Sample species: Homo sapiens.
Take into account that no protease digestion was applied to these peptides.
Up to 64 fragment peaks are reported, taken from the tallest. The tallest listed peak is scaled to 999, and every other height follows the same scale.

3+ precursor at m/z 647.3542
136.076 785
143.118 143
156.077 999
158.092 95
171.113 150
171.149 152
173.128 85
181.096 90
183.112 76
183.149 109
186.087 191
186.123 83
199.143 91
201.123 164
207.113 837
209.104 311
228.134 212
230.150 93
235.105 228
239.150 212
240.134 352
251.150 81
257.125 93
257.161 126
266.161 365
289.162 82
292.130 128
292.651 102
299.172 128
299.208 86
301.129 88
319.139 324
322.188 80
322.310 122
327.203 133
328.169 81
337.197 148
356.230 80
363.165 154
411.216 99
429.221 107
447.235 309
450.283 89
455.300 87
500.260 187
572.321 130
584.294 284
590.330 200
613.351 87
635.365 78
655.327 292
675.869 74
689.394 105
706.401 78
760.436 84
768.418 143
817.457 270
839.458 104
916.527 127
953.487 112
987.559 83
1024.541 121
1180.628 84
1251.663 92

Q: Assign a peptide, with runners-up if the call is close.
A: AYQKVVAGVANALAHKYH
Match confidence: high, 99%
Next best: none found

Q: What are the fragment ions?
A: y1 = 156.077 | y2 = 319.139 | y3 = 447.235 | y4 = 584.294 | y4++ = 292.651 | y5 = 655.327 | y5++ = 328.169 | y6 = 768.418 | y7 = 839.458 | y8 = 953.487 | y9 = 1024.541 | y11 = 1180.628 | y12 = 1251.663 | y13++ = 675.869 | b2 = 235.105 | b3 = 363.165 | b5 = 590.330 | b6 = 689.394 | b7 = 760.436 | b8 = 817.457 | b9 = 916.527 | b10 = 987.559 | y2-H2O = 301.129 | y3-H2O = 429.221 | b5-H2O = 572.321 | a2 = 207.113 | internal VA-CO = 143.118 | internal AN-CO = 158.092 | internal VA = 171.113 | internal VV-CO = 171.149 | internal AN = 186.087 | internal VV = 199.143 | internal AH = 209.104 | internal VAG = 228.134 | internal ANA = 257.125 | internal QK = 257.161 | internal HK = 266.161 | internal YQ = 292.130 | internal NAL = 299.172 | internal LAH = 322.188 | internal VVAG = 327.203 | internal AHK = 337.197 | internal QKV = 356.230 | internal LAHK = 450.283 | internal QKVV = 455.300 | internal AHKY = 500.260 | imm. Y = 136.076

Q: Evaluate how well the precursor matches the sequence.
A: The error is -1.1 ppm relative to the theoretical m/z of 647.3549.

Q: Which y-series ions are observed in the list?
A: y1, y2, y3, y4, y5, y6, y7, y8, y9, y11, y12 and y13.

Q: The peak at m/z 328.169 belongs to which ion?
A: The annotation at m/z 328.169 is y5++, which stands for the last 5 residues (AHKYH), charge 2+.